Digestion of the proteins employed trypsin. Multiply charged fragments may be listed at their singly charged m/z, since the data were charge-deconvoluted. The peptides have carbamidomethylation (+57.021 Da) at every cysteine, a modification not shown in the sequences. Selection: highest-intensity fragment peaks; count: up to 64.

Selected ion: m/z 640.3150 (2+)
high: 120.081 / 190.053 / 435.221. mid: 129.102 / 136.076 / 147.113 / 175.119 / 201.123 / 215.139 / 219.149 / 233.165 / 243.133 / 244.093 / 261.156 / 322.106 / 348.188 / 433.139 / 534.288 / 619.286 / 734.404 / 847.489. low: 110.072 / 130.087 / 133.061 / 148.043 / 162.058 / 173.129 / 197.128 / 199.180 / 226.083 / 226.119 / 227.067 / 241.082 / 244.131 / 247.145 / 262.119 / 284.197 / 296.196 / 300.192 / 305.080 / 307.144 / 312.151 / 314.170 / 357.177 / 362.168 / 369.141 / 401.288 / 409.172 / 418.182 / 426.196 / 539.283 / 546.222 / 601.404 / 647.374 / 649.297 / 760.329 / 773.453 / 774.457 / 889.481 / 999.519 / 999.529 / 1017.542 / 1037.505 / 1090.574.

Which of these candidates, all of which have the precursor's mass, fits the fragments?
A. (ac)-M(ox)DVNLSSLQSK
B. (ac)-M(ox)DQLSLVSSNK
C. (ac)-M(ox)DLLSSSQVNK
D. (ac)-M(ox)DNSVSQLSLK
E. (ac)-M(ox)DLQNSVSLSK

(ac)-M(ox)DQLSLVSSNK, choice B. In terms of matched b and y ions, the counts are 4 for A, 13 for B, 5 for C, 5 for D and 6 for E.

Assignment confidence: almost certain, 99%
Matched peaks:
m/z 129.102: y1-H2O
m/z 130.087: y1-NH3
m/z 147.113: y1
m/z 162.058: a1
m/z 173.129: LS-CO internal
m/z 190.053: b1
m/z 201.123: LS internal
m/z 241.082: b2-CH4SO
m/z 244.093: DQ internal
m/z 244.131: y2-NH3
m/z 261.156: y2
m/z 300.192: SLV internal
m/z 305.080: b2
m/z 348.188: y3
m/z 357.177: DQL internal
m/z 369.141: b3-CH4SO
m/z 433.139: b3
m/z 435.221: y4
m/z 534.288: y5
m/z 546.222: b4
m/z 647.374: y6
m/z 734.404: y7
m/z 847.489: y8
m/z 1090.574: y10